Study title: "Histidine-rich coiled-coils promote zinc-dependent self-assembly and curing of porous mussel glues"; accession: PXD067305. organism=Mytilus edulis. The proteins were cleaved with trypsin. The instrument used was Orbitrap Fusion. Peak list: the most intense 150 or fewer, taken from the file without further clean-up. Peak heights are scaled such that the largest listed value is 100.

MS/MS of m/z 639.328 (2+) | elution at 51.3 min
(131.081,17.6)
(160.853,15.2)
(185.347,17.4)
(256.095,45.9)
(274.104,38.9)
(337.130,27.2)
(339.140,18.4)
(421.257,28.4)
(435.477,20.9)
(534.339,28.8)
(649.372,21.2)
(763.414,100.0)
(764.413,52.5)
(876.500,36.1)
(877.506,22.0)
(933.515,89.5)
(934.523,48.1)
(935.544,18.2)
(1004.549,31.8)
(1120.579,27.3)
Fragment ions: y3 (421.257), y4 (534.339), y5 (649.372), y6 (763.414), y7 (876.500), y8 (933.515), y9 (1004.549), b3 (274.104), b3-H2O (256.095), a2 (131.081), y6 M+1 (764.413), y7 M+1 (877.506), y8 M+1 (934.523)
Suggested sequence: ASDAGINDLVFR
Posterior probability: 0.99
PTMs: none
Theoretical neutral mass: 1276.6412 Da
Share of listed intensity explained: 79%
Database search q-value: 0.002
Protein: Uncharacterized protein (MEDL_48358, A0A8S3TQ41)
Location: 1276-1287
Taxon: Mytilus edulis
Precursor neutral mass: 1276.641 Da
Termini: one end was not made by the enzyme